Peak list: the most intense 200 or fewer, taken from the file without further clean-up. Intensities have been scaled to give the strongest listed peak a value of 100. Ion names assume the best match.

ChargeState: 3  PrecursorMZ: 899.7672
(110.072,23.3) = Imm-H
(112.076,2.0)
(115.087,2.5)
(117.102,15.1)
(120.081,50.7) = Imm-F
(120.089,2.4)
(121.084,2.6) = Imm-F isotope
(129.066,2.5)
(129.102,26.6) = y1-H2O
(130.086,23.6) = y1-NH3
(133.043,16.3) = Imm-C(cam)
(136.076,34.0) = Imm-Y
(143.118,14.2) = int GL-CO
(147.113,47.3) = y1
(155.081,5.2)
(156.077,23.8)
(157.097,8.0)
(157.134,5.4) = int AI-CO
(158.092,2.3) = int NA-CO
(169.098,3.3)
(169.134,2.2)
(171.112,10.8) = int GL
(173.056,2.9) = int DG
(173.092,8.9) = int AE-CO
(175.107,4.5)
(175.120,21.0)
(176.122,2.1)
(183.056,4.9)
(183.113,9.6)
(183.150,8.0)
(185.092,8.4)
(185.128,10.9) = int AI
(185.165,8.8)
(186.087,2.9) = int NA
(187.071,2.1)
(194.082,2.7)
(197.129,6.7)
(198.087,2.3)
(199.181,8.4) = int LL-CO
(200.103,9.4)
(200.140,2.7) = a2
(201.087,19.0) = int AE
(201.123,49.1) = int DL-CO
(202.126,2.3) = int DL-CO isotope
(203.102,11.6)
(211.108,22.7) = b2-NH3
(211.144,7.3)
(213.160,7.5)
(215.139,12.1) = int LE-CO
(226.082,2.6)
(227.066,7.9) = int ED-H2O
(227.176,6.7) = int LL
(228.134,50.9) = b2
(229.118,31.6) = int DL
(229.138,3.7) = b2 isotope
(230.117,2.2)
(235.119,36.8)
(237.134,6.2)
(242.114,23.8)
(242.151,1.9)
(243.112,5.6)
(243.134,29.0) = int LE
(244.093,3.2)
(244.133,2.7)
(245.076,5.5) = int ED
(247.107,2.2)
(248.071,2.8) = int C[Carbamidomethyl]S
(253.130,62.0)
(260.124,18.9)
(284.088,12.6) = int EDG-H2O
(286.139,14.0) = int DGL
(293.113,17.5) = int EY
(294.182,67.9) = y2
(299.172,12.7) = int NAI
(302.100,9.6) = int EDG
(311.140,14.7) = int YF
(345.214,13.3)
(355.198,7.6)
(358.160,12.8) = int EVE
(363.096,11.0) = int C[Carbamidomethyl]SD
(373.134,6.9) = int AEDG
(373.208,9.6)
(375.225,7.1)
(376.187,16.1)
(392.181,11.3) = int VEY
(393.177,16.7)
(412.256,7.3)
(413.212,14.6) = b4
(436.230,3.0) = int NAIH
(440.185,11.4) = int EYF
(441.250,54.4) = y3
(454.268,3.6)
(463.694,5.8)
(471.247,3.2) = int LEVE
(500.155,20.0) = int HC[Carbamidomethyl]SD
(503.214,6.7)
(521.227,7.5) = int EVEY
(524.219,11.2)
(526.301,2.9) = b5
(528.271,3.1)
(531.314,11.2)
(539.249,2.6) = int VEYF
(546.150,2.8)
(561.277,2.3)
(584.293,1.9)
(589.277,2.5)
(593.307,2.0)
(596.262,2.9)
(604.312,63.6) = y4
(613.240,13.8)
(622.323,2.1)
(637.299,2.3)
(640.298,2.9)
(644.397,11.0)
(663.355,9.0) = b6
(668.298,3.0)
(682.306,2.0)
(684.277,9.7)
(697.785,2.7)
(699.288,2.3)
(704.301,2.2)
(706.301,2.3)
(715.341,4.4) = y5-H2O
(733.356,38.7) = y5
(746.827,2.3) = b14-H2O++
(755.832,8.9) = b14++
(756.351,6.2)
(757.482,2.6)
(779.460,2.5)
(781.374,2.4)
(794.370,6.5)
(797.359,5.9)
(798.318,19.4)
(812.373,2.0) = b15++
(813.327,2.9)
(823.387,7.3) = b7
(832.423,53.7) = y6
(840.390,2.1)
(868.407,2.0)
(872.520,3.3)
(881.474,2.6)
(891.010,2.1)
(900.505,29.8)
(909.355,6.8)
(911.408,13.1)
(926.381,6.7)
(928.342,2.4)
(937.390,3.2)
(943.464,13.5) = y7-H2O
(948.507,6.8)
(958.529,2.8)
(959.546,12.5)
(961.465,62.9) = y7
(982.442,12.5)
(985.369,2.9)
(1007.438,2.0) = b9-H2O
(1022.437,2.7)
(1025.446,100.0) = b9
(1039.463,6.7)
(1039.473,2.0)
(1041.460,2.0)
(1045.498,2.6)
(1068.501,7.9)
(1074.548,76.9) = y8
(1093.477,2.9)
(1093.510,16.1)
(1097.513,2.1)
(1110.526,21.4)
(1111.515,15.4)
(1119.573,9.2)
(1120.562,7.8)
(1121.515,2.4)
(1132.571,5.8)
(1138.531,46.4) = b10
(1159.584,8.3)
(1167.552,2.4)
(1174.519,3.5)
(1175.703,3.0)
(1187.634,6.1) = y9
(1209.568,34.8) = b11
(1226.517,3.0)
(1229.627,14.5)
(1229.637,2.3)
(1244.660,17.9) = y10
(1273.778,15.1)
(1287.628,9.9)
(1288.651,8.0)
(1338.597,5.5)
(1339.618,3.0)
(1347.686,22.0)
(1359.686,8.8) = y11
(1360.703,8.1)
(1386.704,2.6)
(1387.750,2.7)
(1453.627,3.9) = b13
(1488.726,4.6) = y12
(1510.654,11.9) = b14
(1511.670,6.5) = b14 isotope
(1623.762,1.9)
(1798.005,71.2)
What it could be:
  VQNAIHC[Carbamidomethyl]SDLAEDGLLEVEYFFK | very strong, 99%
Mods: carbamidomethylation on C7
Error: +0.2 ppm
Explained intensity: 59%
Cleavages seen: 19 of 22
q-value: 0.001
From protein: SFRICE_000070 (SFRICE_000070, A0A2H1X336)
Residues: 355-377
Organism: Spodoptera frugiperda
Stretches of unproven order: V1-Q2, N3-A4, S8-D9

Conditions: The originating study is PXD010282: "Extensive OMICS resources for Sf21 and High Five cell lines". Species listed for the study: Spodoptera frugiperda and Trichoplusia ni. Sample details: strain: Sf21; material: cells; extract: tryptic peptides, high pH reversed-phase prefractionated; method: MaxQuant Andromeda peak list, HCD FTMS. The sample was digested using trypsin. Charge deconvolution was applied to those fragments whose charge was readable.